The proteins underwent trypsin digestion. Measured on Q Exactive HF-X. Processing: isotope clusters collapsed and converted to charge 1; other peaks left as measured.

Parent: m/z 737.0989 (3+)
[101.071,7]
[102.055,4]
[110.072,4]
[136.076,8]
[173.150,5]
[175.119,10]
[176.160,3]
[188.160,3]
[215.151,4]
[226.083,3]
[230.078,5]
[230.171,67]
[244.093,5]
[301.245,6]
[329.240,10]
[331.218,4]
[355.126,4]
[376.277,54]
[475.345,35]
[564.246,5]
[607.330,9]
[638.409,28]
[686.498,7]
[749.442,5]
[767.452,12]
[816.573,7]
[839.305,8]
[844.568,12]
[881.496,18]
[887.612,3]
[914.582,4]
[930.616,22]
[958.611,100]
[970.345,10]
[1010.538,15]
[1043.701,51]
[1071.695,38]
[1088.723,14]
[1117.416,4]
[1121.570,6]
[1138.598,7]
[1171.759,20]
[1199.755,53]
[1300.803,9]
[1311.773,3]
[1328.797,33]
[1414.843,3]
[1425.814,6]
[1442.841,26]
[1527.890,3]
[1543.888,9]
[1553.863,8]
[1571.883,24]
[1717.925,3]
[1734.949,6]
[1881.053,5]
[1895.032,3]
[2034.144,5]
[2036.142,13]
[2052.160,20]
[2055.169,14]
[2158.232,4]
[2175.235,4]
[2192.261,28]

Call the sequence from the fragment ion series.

The precursor ion (m/z 737.0989, charge 3+) has a neutral mass of 2208.275 Da.

The y series is read from the C-terminus and starts from water plus a proton (19.018):
y1 376.277: +357.259 = K(+229.16)
y2 475.345: +99.068 = V
y3 638.409: +163.064 = Y
y4 767.452: +129.043 = E
y5 881.496: +114.044 = N
y6 1010.538: +129.042 = E
y7 1138.598: +128.060 = Q
y? 1881.053: +742.455 = an unread stretch
Intact peptide (MH+) less the final y ion: 328.23 = V with the terminal +229.16

From a start of one proton (1.007), the b ions read from the N-terminal end:
b1 329.240: +328.233 = V with the terminal +229.16
b2 686.498: +357.258 = K(+229.16)
b4 844.568: +158.070 = possibly A + S, or G + T
b5 958.611: +114.043 = N
b6 1071.695: +113.084 = L/I
b7 1199.755: +128.060 = Q
b8 1328.797: +129.042 = E
b9 1442.841: +114.044 = N
b10 1571.883: +129.042 = E
b11 1734.949: +163.066 = Y
Delta (MH+ - H2O - last b): 456.32 = possibly K(+229.16) + V

Reading, N- to C-terminus: [TMT6plex]-VK[TMT6plex]{158.070}NLQENEYVK[TMT6plex] (unresolved stretches are given as masses). L is written for L/I.

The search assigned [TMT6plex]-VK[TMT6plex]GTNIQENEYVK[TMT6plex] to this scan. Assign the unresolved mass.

158.070 = GT (calculated 158.069)
Total: 2208.272 Da calculated, 2208.275 Da from the precursor.

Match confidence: 99%
Annotated peaks: {"Q immonium": 101.071, "E immonium": 102.055, "Y immonium": 136.076, "int. EN-18": 226.083, "tag ion": 230.171, "int. EN": 244.093, "a1": 301.245, "b1": 329.240, "y1": 376.277, "y2": 475.345, "y3": 638.409, "b2": 686.498, "y4-18": 749.442, "y4": 767.452, "a4": 816.573, "b4": 844.568, "y5": 881.496, "a5": 930.616, "b5": 958.611, "y6": 1010.538, "a6": 1043.701, "b6": 1071.695, "y7-17": 1121.570, "y7": 1138.598, "a7": 1171.759, "b7": 1199.755, "a8": 1300.803, "b8-17": 1311.773, "b8": 1328.797, "a9": 1414.843, "b9-17": 1425.814, "b9": 1442.841, "a10": 1543.888, "b10-18": 1553.863, "b10": 1571.883, "b11-17": 1717.925, "b11": 1734.949, "y12": 1881.053}